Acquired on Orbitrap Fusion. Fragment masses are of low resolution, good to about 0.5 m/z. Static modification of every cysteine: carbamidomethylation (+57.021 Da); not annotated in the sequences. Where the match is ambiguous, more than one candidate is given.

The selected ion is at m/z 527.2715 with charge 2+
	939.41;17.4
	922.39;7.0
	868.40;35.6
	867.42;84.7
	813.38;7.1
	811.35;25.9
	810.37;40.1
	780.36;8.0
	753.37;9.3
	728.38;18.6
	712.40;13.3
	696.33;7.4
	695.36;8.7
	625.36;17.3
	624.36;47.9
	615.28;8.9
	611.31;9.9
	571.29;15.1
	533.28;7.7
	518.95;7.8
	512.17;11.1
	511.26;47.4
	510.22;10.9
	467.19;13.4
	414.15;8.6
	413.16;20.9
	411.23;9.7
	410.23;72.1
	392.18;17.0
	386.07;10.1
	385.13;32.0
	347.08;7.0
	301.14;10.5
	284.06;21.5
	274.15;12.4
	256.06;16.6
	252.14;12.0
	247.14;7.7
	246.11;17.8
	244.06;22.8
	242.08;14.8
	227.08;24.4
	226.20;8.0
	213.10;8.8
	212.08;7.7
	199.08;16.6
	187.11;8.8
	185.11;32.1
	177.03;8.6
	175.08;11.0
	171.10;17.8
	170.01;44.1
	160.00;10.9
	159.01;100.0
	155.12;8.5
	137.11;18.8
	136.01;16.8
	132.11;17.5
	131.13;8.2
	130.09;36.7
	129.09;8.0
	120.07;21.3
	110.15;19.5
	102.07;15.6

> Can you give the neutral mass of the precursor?
1052.528 Da [(m/z − 1.00728) × 2].

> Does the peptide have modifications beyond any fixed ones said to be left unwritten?
Yes: a heavy SILAC label on R10.

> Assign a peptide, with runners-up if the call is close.
WGGELTPAGR(+10.01), probability 0.99

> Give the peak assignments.
185.11,y1
242.08,y2
410.23,y4
511.26,y5
624.36,y6
753.37,y7
810.37,y8
867.42,y9
244.06,b2
301.14,b3
392.18,y4-18
518.95,precursor-17^2
411.23,y4 iso1
512.17,y5 iso1
625.36,y6 iso1
811.35,y8 iso1
868.40,y9 iso1

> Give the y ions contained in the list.
y1, y2, y4, y5, y6, y7, y8 and y9.